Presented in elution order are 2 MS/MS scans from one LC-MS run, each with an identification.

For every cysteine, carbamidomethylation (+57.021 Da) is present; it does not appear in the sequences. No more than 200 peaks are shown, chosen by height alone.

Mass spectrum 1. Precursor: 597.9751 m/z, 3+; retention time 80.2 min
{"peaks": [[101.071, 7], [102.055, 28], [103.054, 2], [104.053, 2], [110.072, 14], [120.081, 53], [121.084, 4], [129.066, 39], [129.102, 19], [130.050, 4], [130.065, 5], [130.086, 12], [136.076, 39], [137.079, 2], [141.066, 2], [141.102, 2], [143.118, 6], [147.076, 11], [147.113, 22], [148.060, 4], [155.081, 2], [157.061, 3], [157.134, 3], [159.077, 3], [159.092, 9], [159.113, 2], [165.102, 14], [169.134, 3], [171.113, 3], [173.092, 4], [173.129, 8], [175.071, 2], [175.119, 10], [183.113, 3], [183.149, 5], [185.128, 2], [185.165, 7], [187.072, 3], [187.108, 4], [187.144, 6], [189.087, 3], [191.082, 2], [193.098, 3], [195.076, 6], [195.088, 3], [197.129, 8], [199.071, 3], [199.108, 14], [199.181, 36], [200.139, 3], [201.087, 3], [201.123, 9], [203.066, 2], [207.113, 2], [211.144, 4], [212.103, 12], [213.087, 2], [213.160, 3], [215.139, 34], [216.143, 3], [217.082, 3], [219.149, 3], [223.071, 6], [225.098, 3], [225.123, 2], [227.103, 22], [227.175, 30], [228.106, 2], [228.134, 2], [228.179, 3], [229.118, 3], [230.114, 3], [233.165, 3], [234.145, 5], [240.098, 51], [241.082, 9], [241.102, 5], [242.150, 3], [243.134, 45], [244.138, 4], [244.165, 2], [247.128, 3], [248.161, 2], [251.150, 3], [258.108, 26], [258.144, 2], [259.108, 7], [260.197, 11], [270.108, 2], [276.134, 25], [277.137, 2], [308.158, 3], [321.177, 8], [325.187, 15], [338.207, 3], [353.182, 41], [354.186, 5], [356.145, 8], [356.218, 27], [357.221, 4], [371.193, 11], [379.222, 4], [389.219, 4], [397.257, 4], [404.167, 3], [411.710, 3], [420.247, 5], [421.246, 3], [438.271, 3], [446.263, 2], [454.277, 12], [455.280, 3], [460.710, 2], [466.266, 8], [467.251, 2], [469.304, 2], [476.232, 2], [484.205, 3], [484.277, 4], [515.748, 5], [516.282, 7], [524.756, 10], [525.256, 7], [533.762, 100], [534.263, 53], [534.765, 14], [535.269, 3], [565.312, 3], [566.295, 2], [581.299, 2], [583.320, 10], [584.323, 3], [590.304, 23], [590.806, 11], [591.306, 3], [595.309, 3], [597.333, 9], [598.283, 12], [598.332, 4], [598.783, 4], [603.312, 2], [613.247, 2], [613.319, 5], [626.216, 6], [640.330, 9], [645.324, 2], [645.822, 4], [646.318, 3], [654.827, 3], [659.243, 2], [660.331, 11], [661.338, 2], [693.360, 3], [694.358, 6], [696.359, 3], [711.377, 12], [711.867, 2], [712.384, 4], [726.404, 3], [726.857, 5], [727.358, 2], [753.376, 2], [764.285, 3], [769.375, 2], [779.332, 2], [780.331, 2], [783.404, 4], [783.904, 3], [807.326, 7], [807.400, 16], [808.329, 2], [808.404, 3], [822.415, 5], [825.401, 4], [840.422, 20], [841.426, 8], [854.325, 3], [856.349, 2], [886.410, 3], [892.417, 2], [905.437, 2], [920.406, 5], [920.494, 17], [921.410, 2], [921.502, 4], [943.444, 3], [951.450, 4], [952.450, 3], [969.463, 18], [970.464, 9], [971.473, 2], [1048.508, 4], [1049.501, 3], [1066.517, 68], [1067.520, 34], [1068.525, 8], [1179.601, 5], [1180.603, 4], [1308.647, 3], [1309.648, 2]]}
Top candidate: EQLLELPEQ[+0.9840]QEGHLK
Conf.: 90%
Alternative assignments: EQLLELPEQQ[+0.9840]EGHLK, probability 5%
These differ only in where the modification sits.
Modified residues: deamidation on Q9; Share of listed intensity explained: 62%; Bonds covered: 13 of 14; Order not shown by the fragments: E1-Q2
What each peak is (first sequence): y1 at 147.11, y2 at 260.20, y3 at 397.26, y4 at 454.28, y5 at 583.32, y6 at 711.38, y7 at 840.42, y8 at 969.46, y9 at 1066.52, y9^2+ at 533.76, y10 at 1179.60, y10^2+ at 590.30, y11 at 1308.65, y11^2+ at 654.83, b2 at 258.11, b3 at 371.19, b4 at 484.28, b5 at 613.32, b6 at 726.40, y1-H2O at 129.10, y1-NH3 at 130.09, y5-H2O at 565.31, y5-NH3 at 566.30, y6-NH3 at 694.36, y7-H2O at 822.42, y7-H2O^2+ at 411.71, y8-H2O at 951.45, y8-H2O^2+ at 476.23, y9-H2O at 1048.51, y9-H2O^2+ at 524.76, y10-H2O^2+ at 581.30, y11-H2O^2+ at 645.82, b2-H2O at 240.10, b2-NH3 at 241.08, b3-H2O at 353.18, b4-H2O at 466.27, b4-NH3 at 467.25, b5-H2O at 595.31, a1 at 102.06, a2 at 230.11, internal-EG-CO at 159.08, internal-LP-CO at 183.15, internal-EG at 187.07, internal-GH at 195.09, internal-PE-CO at 199.11, internal-LL-CO at 199.18, internal-LP at 211.14, internal-LE-CO at 215.14, internal-LE-H2O at 225.12, internal-PE at 227.10, internal-LL at 227.18, internal-QL at 242.15, internal-LE at 243.13, internal-HL at 251.15, internal-LLE-H2O at 338.21, internal-PEQ[+0.9840] at 356.15, internal-LLE at 356.22, internal-LLEL at 469.30, internal-PEQ[+0.9840]Q at 484.21, internal-PEQ[+0.9840]QE at 613.25, Imm-Q at 101.07, Imm-H at 110.07, internal-LE-CO 13C at 216.14, internal-PE 13C at 228.11, internal-LL 13C at 228.18, b2-H2O 13C at 241.10, internal-LE 13C at 244.14, b3-H2O 13C at 354.19, internal-LLE 13C at 357.22, y4 13C at 455.28, y9-H2O^2+ 13C at 525.26, y9^2+ 13C at 534.26, y9^2+ 13C2 at 534.77, y9^2+ 13C3 at 535.27, y5 13C at 584.32, y10^2+ 13C at 590.81, y10^2+ 13C2 at 591.31, y11-H2O^2+ 13C at 646.32, y6 13C at 712.38, y7 13C at 841.43, y8-H2O 13C at 952.45, y8 13C at 970.46, y8 13C2 at 971.47, y9 13C at 1067.52, y9 13C2 at 1068.53, y10 13C at 1180.60, y11 13C at 1309.65

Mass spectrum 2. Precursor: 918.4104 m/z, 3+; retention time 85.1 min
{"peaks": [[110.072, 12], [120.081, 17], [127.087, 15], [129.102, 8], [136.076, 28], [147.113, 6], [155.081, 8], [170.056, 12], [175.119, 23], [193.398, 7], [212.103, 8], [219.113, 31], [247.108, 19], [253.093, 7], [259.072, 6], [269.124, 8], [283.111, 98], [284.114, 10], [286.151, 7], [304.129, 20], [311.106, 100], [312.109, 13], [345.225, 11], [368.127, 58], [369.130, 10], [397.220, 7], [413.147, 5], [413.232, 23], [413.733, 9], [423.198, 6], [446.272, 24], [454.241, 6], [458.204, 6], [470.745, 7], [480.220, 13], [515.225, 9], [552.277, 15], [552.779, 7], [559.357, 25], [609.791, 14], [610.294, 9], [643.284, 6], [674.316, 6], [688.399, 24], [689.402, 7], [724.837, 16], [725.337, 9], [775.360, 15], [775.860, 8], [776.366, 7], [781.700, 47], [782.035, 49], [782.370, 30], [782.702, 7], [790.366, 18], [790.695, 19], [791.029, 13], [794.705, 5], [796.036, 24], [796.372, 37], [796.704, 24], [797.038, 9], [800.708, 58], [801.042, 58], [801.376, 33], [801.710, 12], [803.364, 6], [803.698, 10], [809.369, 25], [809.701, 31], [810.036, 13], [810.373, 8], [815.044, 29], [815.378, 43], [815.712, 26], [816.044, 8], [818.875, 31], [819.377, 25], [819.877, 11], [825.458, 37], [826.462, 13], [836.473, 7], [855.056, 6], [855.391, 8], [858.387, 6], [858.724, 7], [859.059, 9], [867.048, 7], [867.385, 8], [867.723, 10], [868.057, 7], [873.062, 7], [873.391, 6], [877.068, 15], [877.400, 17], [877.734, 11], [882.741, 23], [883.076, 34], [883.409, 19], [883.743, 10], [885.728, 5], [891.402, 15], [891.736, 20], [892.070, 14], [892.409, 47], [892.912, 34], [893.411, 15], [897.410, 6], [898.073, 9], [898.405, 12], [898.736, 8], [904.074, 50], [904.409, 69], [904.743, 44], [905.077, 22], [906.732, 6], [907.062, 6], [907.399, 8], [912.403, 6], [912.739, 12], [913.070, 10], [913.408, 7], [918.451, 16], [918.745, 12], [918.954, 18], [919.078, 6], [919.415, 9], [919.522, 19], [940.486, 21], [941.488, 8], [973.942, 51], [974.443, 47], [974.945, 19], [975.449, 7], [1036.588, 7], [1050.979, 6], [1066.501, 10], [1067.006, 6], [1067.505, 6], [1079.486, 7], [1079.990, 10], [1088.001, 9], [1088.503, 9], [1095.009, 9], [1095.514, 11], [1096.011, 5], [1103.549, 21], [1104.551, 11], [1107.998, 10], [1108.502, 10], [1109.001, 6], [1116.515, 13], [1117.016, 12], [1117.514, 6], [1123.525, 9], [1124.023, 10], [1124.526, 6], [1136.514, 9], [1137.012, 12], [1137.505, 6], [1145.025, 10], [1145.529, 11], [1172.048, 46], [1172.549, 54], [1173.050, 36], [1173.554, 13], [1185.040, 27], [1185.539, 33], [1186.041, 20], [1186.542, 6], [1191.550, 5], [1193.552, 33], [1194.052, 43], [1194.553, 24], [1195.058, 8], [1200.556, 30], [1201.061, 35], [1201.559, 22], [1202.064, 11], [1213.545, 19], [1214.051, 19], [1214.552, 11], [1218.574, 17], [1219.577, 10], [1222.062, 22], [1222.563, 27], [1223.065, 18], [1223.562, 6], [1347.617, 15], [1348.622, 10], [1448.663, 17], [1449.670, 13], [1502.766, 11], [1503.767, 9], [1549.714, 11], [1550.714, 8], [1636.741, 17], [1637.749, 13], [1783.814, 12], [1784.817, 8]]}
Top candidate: M[+15.9949]YGPGGGK[+43.0058]YFSTTEDYDHEITGLR
Conf.: 85%
Alternative assignments: [+43.0058]-M[+15.9949]YGPGGGKYFSTTEDYDHEITGLR, probability 15%
These differ only in where the modification sits.
Modified residues: oxidation on M1 and carbamylation on K8; Share of listed intensity explained: 58%; Bonds covered: 20 of 23; Order not shown by the fragments: M1-Y2, G7-K8, G22-L23
What each peak is (first sequence): y1 at 175.12, y3 at 345.23, y4 at 446.27, y5 at 559.36, y6 at 688.40, y7 at 825.46, y7^2+ at 413.23, y8 at 940.49, y8^2+ at 470.75, y9 at 1103.55, y9^2+ at 552.28, y10 at 1218.57, y10^2+ at 609.79, y11 at 1347.62, y11^2+ at 674.32, y12 at 1448.66, y12^2+ at 724.84, y13 at 1549.71, y13^2+ at 775.36, y14 at 1636.74, y14^2+ at 818.88, y15 at 1783.81, y15^2+ at 892.41, y16^2+ at 973.94, y18^2+ at 1088.00, y19^2+ at 1116.52, y20^2+ at 1145.03, y21^2+ at 1193.55, y21^3+ at 796.04, y22^2+ at 1222.06, y22^3+ at 815.04, b2 at 311.11, b3 at 368.13, y10-H2O at 1200.56, y17-NH3^2+ at 1050.98, y18-NH3^2+ at 1079.49, y19-NH3^2+ at 1108.00, y20-NH3^2+ at 1136.51, y21-NH3^2+ at 1185.04, y22-NH3^2+ at 1213.55, b2-CH4SO at 247.11, b3-CH4SO at 304.13, b5-CH4SO at 458.20, b6-CH4SO at 515.23, a2 at 283.11, parent-H2O^3+ at 912.40, parent-NH3^3+ at 912.74, internal-GP-CO at 127.09, internal-GP at 155.08, internal-GPG at 212.10, internal-DH at 253.09, internal-GPGG at 269.12, internal-GGK[+43.0058] at 286.15, Imm-H at 110.07, Imm-F at 120.08, Imm-Y at 136.08, a2 13C at 284.11, b2 13C at 312.11, b3 13C at 369.13, y7^2+ 13C at 413.73, y9^2+ 13C at 552.78, y10^2+ 13C at 610.29, y6 13C at 689.40, y12^2+ 13C at 725.34, y13^2+ 13C at 775.86, y13^2+ 13C2 at 776.37, y21^3+ 13C at 796.37, y21^3+ 13C2 at 796.70, y21^3+ 13C3 at 797.04, y22^3+ 13C at 815.38, y22^3+ 13C2 at 815.71, y22^3+ 13C3 at 816.04, y14^2+ 13C at 819.38, y14^2+ 13C2 at 819.88, y7 13C at 826.46, y15^2+ 13C at 892.91, y15^2+ 13C2 at 893.41, parent-NH3^3+ 13C at 913.07, parent-NH3^3+ 13C2 at 913.41, y8 13C at 941.49, y16^2+ 13C at 974.44, y16^2+ 13C2 at 974.95, y16^2+ 13C3 at 975.45, y18-NH3^2+ 13C at 1079.99, y18^2+ 13C at 1088.50, y9 13C at 1104.55, y19-NH3^2+ 13C at 1108.50, y19-NH3^2+ 13C2 at 1109.00, y19^2+ 13C at 1117.02, y19^2+ 13C2 at 1117.51, y20-NH3^2+ 13C at 1137.01, y20-NH3^2+ 13C2 at 1137.51, y20^2+ 13C at 1145.53, y21-NH3^2+ 13C at 1185.54, y21-NH3^2+ 13C2 at 1186.04, y21-NH3^2+ 13C3 at 1186.54, y21^2+ 13C at 1194.05, y21^2+ 13C2 at 1194.55, y21^2+ 13C3 at 1195.06, y10-H2O 13C at 1201.56, y22-NH3^2+ 13C at 1214.05, y22-NH3^2+ 13C2 at 1214.55, y10 13C at 1219.58, y22^2+ 13C at 1222.56, y22^2+ 13C2 at 1223.07, y22^2+ 13C3 at 1223.56, y11 13C at 1348.62, y12 13C at 1449.67, y13 13C at 1550.71, y14 13C at 1637.75, y15 13C at 1784.82

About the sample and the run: Source organism: Homo sapiens. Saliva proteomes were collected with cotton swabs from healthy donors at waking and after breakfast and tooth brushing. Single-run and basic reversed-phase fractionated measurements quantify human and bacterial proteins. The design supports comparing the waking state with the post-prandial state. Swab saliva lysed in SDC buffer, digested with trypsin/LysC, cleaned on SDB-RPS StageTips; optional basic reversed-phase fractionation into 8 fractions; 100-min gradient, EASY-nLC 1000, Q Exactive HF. Sample details: material: saliva; clinical group: healthy; fraction: 7. The protease used was trypsin. Fragmentation technique: HCD.